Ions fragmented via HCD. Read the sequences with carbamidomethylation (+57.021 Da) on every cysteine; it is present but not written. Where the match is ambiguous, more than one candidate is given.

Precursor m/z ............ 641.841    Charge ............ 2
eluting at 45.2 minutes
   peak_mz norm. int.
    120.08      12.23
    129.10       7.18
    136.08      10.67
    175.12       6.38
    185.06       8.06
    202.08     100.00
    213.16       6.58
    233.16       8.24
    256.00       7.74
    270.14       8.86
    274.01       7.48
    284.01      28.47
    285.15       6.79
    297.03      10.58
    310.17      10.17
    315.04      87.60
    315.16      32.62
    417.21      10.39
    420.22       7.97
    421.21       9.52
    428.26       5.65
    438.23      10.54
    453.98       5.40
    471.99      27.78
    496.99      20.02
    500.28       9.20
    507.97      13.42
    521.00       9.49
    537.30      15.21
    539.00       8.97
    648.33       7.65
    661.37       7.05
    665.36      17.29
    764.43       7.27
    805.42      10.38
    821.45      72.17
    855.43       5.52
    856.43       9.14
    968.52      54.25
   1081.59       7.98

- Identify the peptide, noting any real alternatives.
  SNLFGVQVQYK (confidence 99%)

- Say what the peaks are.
  imm F = 120.08, y1-18 = 129.10, imm Y = 136.08, b2-17 = 185.06, b2 = 202.08, int. GVQ = 285.15, y2 = 310.17, b3 = 315.16, y3-18 = 420.22, y3-17 = 421.21, y3 = 438.23, y4 = 537.30, y5-17 = 648.33, y5 = 665.36, y6 = 764.43, y7 = 821.45, y8 = 968.52, y9 = 1081.59

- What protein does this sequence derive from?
  Origin recognition complex subunit 4 (ORC4, O43929), residues 35 to 45.

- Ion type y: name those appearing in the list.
  y2, y3, y4, y5, y6, y7, y8 and y9.

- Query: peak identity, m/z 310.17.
  The ion at m/z 310.17 is y2, corresponding to the last 2 residues (YK), charge 1+.

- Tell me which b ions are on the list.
  b2 and b3.